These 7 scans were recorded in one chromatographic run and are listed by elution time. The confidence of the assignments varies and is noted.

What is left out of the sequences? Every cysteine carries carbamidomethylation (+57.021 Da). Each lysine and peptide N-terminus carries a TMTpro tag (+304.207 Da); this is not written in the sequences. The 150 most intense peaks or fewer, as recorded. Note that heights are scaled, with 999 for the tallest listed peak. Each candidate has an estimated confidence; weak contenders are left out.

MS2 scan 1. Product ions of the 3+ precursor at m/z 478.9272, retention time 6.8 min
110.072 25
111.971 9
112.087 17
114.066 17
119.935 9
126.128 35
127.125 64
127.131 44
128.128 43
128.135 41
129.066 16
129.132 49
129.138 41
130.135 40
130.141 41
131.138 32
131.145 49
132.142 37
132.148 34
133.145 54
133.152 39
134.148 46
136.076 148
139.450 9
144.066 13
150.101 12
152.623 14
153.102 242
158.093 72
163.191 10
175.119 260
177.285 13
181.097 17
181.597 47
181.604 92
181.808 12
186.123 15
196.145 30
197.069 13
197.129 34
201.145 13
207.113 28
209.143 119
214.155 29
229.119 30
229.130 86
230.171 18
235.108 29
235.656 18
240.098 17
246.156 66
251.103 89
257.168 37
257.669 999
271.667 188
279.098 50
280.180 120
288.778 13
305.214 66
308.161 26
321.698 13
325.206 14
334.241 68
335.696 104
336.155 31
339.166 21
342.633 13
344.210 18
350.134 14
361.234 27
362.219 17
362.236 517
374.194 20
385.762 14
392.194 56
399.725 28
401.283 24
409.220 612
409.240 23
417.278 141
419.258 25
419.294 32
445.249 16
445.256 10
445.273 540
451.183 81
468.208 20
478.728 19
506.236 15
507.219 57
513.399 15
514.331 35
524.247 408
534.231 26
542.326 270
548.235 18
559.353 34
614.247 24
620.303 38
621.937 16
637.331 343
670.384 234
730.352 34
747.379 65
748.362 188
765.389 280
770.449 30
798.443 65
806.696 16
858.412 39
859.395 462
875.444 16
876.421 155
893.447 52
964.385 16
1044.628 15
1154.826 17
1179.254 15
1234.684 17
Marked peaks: no ion series assigned
Sequences that fit: no confident match
Observed mass: 1433.760 Da

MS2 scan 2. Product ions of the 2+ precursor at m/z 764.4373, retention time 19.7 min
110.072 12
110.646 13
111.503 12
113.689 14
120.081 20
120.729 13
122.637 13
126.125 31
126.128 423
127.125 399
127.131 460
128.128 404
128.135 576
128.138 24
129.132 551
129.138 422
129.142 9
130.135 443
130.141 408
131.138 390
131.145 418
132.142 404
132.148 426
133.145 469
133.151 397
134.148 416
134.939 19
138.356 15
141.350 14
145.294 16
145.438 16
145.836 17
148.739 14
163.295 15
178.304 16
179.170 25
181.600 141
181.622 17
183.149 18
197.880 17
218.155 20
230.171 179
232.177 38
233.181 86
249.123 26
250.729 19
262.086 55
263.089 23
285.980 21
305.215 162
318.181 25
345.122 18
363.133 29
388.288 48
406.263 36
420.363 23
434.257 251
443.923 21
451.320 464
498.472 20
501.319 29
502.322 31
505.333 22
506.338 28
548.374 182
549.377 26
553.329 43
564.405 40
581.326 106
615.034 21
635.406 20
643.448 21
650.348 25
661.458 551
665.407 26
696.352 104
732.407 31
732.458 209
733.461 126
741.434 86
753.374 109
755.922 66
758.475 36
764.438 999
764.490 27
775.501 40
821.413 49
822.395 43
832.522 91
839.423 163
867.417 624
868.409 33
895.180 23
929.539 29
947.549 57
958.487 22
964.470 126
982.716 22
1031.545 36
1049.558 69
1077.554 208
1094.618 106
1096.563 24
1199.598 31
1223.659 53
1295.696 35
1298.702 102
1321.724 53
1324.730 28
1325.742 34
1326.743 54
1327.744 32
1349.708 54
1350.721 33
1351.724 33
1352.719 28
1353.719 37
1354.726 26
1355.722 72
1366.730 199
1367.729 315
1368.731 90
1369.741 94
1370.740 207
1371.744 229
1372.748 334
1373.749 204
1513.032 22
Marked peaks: no ion series assigned
Sequences that fit: unassigned
Observed mass: 1526.860 Da

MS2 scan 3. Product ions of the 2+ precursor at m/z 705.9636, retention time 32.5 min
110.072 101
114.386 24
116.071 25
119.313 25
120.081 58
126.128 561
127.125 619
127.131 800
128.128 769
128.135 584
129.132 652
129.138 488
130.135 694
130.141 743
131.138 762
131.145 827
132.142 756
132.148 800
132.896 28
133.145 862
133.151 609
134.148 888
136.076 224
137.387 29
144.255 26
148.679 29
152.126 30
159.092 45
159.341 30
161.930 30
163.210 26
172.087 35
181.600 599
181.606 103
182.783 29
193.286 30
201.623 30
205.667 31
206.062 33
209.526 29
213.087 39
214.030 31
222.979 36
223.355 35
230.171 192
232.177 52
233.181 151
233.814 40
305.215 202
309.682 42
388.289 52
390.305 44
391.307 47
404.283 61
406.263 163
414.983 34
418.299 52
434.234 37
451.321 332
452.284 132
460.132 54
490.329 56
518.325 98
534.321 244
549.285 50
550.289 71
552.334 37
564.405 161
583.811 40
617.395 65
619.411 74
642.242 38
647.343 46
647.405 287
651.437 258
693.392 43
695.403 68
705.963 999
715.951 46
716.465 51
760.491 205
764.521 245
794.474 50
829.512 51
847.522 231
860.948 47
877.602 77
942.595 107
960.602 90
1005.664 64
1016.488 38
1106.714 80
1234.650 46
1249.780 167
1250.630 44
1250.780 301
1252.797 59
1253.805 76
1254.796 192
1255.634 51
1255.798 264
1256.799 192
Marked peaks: [(451.321, "y1"), (564.405, "y2"), (651.437, "y3"), (764.521, "y4"), (877.602, "y5"), (1005.664, "y6"), (406.263, "b1"), (534.321, "b2"), (647.405, "b3"), (760.491, "b4"), (847.522, "b5"), (960.602, "b6"), (829.512, "b5-H2O"), (942.595, "b6-H2O"), (619.411, "a3"), (705.963, "precursor(2+)"), (305.215, "tag ion"), (126.128, "tag reporter"), (127.125, "tag reporter"), (127.131, "tag reporter"), (128.128, "tag reporter"), (128.135, "tag reporter"), (129.132, "tag reporter"), (129.138, "tag reporter"), (130.135, "tag reporter"), (130.141, "tag reporter"), (131.138, "tag reporter"), (131.145, "tag reporter"), (132.142, "tag reporter"), (132.148, "tag reporter"), (133.145, "tag reporter"), (133.151, "tag reporter"), (134.148, "tag reporter")]
Sequences that fit: {"TQILSIK": "85%"}
Theoretical neutral mass: 1409.9103 Da | Bond coverage: 6 of 6 | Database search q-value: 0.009 | Observed mass: 1409.913 Da

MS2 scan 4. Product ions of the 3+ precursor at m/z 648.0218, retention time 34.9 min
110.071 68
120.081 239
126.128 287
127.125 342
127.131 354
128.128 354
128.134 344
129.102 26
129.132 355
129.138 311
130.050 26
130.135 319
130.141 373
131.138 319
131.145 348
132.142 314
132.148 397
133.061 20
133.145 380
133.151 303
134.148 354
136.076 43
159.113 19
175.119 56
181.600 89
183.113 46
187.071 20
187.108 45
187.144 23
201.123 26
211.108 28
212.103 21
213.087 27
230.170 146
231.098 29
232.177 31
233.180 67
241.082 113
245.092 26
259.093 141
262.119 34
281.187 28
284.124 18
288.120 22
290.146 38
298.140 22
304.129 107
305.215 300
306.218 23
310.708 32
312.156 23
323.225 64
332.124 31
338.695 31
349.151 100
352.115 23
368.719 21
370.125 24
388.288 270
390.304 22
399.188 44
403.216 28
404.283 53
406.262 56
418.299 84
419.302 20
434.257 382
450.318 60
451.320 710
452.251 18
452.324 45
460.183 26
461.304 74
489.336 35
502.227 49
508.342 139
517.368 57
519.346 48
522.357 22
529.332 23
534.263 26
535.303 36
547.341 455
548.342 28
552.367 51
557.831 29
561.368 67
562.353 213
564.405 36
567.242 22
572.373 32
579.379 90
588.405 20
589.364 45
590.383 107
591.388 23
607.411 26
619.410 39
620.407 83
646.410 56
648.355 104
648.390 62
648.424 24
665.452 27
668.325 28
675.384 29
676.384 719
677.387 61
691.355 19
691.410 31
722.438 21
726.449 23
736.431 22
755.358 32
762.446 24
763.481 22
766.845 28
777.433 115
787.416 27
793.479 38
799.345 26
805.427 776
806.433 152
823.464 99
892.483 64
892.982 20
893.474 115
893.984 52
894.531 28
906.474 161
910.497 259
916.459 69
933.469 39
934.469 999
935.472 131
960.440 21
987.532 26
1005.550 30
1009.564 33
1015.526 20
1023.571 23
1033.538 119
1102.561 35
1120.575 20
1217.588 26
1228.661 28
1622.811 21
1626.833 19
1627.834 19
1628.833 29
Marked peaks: [(451.320, "y1"), (793.479, "y4"), (434.257, "b1"), (547.341, "b2"), (676.384, "b3"), (805.427, "b4"), (529.332, "b2-H2O"), (787.416, "b4-H2O"), (406.262, "a1"), (519.346, "a2"), (777.433, "a4"), (460.183, "int(CIAD)"), (305.215, "tag ion"), (126.128, "tag reporter"), (127.125, "tag reporter"), (127.131, "tag reporter"), (128.128, "tag reporter"), (128.134, "tag reporter"), (129.132, "tag reporter"), (129.138, "tag reporter"), (130.135, "tag reporter"), (130.141, "tag reporter"), (131.138, "tag reporter"), (131.145, "tag reporter"), (132.142, "tag reporter"), (132.148, "tag reporter"), (133.145, "tag reporter"), (133.151, "tag reporter"), (134.148, "tag reporter"), (306.218, "tag ion iso1"), (452.324, "y1 iso1"), (548.342, "b2 iso1"), (677.387, "b3 iso1"), (806.433, "b4 iso1")]
Sequences that fit: {"ELEECIADARK": "65%"}
Observed mass: 1941.044 Da

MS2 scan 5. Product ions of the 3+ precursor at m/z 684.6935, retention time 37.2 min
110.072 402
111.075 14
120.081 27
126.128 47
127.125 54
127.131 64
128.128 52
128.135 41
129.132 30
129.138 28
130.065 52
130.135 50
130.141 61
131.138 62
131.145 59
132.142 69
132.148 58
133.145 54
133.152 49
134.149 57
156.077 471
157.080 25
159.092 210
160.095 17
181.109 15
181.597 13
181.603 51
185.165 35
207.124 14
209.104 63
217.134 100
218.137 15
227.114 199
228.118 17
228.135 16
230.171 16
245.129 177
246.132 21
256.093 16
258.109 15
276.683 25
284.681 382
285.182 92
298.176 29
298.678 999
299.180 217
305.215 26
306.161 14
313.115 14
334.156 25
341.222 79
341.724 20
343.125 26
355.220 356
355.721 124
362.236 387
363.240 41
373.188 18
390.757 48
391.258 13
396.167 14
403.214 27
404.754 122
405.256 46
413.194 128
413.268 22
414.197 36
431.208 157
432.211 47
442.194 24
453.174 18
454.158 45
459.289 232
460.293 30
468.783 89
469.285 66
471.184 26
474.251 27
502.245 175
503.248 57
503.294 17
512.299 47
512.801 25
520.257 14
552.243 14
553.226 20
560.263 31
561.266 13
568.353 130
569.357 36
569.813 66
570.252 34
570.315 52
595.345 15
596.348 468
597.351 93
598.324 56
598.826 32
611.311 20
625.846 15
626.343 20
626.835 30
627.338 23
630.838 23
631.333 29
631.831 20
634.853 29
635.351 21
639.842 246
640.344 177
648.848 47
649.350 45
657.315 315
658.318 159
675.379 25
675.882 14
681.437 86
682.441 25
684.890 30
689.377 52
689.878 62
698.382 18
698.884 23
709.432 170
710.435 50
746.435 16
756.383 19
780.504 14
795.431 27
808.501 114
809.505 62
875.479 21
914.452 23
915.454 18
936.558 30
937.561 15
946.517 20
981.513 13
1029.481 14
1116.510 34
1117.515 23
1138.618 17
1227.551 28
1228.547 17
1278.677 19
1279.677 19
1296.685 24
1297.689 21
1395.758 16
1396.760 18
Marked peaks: no ion series assigned
Sequences that fit: unknown
Observed mass: 2051.059 Da

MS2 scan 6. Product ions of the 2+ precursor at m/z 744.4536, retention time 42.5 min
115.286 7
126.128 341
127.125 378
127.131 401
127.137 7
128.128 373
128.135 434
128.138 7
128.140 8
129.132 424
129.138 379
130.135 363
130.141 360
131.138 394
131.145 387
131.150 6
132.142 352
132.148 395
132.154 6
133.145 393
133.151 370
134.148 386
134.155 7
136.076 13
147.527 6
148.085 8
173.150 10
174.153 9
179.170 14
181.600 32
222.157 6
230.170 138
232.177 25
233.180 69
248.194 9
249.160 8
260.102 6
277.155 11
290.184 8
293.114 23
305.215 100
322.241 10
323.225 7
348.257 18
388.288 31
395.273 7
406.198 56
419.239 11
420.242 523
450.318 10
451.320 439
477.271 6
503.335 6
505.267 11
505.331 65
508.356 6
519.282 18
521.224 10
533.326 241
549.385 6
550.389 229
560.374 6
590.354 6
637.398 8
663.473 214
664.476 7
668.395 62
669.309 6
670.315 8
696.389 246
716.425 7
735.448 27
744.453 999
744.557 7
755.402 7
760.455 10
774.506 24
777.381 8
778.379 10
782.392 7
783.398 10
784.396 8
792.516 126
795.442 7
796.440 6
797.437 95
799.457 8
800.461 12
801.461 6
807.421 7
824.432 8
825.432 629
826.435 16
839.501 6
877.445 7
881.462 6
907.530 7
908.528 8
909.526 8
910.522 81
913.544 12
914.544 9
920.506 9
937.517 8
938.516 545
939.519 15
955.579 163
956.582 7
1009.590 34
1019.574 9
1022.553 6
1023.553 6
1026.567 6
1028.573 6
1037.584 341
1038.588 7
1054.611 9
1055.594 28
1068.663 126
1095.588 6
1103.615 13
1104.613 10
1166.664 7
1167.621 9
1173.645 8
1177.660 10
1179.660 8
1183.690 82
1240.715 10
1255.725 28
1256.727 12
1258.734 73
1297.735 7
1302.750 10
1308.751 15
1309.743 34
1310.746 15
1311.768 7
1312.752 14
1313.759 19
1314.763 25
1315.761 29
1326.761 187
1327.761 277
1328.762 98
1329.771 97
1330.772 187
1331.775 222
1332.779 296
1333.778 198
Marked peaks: [(451.320, "y1"), (550.389, "y2"), (663.473, "y3"), (792.516, "y4"), (955.579, "y5"), (1068.663, "y6"), (420.242, "b1"), (533.326, "b2"), (696.389, "b3"), (825.432, "b4"), (938.516, "b5"), (1037.584, "b6"), (774.506, "y4-H2O"), (807.421, "b4-H2O"), (920.506, "b5-H2O"), (1019.574, "b6-H2O"), (505.331, "a2"), (668.395, "a3"), (797.437, "a4"), (910.522, "a5"), (1009.590, "a6"), (735.448, "precursor-H2O(2+)"), (744.453, "precursor(2+)"), (249.160, "int(IY-CO)"), (277.155, "int(IY)"), (293.114, "int(YE)"), (406.198, "int(IYE)"), (505.267, "int(YELV)"), (519.282, "int(IYEL)"), (136.076, "immonium Y"), (305.215, "tag ion"), (126.128, "tag reporter"), (127.125, "tag reporter"), (127.131, "tag reporter"), (127.137, "tag reporter"), (128.128, "tag reporter"), (128.135, "tag reporter"), (128.138, "tag reporter"), (128.140, "tag reporter"), (129.132, "tag reporter"), (129.138, "tag reporter"), (130.135, "tag reporter"), (130.141, "tag reporter"), (131.138, "tag reporter"), (131.145, "tag reporter"), (131.150, "tag reporter"), (132.142, "tag reporter"), (132.148, "tag reporter"), (132.154, "tag reporter"), (133.145, "tag reporter"), (133.151, "tag reporter"), (134.148, "tag reporter"), (134.155, "tag reporter"), (664.476, "y3 iso1"), (826.435, "b4 iso1"), (939.519, "b5 iso1"), (956.582, "y5 iso1"), (1038.588, "b6 iso1")]
Sequences that fit: {"DIYELVK": "85%"}
Theoretical neutral mass: 1486.8892 Da | Bond coverage: 6 of 6 | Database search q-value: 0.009 | Observed mass: 1486.893 Da

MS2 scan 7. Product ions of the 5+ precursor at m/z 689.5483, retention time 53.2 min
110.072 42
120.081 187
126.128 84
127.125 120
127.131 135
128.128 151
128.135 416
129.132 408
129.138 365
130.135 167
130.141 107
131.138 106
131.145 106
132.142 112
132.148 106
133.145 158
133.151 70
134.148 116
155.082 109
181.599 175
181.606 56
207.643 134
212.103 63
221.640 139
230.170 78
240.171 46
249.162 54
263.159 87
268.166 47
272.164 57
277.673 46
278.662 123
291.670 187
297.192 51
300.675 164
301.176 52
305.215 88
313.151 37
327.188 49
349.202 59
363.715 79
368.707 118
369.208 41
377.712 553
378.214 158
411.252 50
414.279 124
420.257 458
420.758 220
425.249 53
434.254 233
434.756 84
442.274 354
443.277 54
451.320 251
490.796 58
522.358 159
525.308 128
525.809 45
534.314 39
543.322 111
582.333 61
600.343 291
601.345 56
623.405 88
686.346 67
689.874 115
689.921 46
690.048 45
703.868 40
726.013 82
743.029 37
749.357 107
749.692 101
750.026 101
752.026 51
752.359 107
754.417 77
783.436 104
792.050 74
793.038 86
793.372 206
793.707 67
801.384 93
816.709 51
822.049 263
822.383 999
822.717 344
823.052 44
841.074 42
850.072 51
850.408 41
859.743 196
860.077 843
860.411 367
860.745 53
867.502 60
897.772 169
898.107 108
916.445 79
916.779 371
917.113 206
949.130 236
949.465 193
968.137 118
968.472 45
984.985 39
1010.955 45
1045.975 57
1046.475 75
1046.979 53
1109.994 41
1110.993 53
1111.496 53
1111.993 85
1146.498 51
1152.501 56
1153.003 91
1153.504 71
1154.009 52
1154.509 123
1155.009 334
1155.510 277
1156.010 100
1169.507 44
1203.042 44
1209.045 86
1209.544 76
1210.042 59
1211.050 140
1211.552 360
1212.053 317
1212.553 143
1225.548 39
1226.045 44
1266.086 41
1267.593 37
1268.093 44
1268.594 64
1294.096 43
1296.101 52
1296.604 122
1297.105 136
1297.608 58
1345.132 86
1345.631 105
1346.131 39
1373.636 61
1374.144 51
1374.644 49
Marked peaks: no ion series assigned
Sequences that fit: unknown
Observed mass: 3442.705 Da

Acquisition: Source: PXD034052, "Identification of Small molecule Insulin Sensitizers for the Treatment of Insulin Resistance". Material from Mus musculus was analysed. The study develops a luminescence-based high-throughput assay for GLUT4 translocation and identifies a small-molecule insulin sensitizer that acts through Unc119 proteins, independently of PPAR. Proteomics samples were TMTpro 16-plex labelled, pooled and fractionated, so each run holds a mix of conditions. Experimental condition: multiplex: pooled TMTpro-16plex channels of mixed experimental conditions. Digestion: trypsin. For these measurements the instrument was Orbitrap Eclipse and fragmentation was done by HCD.